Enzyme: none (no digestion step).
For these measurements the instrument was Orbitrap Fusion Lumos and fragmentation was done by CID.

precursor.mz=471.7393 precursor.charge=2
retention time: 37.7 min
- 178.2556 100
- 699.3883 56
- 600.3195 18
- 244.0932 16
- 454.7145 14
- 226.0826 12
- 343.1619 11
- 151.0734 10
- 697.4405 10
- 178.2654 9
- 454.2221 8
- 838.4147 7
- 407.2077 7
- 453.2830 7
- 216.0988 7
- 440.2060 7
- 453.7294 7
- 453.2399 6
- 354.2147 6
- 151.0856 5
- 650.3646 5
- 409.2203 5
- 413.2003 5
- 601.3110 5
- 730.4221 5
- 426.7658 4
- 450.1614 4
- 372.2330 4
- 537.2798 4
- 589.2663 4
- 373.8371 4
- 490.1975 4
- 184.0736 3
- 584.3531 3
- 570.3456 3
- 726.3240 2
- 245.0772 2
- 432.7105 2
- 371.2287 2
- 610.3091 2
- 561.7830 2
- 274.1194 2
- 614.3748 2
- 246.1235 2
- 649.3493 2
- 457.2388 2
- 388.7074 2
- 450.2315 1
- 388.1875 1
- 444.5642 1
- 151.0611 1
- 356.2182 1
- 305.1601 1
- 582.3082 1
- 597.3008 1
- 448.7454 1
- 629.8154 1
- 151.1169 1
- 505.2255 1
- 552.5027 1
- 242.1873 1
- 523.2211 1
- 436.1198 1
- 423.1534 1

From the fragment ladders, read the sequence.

A neutral mass of 941.464 Da follows from the precursor at m/z 471.7393 with charge 2+.

The y series is read from the C-terminus and starts from water plus a proton (19.018):
y(n) 354.2147: +335.1969 = a gap of unknown composition
y(n) 453.2830: +99.0683 = V
y(n) 600.3195: +147.0365 = M(+15.99)
y(n) 699.3883: +99.0688 = V
From the end of the y ladder to the whole peptide (MH+): 243.08 = a gap (could be D + Q, or E + N, or G + W, in either order)

Starting from a proton (1.007), the b series reads from the N-terminus:
b2 244.0932: +243.0859 = a gap (could be D + Q, or E + N, or G + W, in either order)
b3 343.1619: +99.0687 = V
b4 490.1975: +147.0356 = M(+15.99)
b5 589.2663: +99.0688 = V
b6 726.3240: +137.0577 = H
MH+ minus water minus the last b ion: 198.14 = a mass that would fit V + V

Result: {243.0859}VM(+15.99)VH{198.14}, incomplete where a mass is shown.

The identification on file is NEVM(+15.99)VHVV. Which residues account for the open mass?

243.0859: NE, 243.086 by calculation
198.14: VV, 198.137 by calculation
The whole peptide comes to 941.464 Da, against 941.464 measured.

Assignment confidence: 0.99
Marked peaks: a2 216.0988, b2-H2O 226.0826, b2 244.0932, b3 343.1619, y3 354.2147, b7^2 413.2003, y4 453.2830, b4 490.1975, b5 589.2663, y5 600.3195, y6 699.3883, b6 726.3240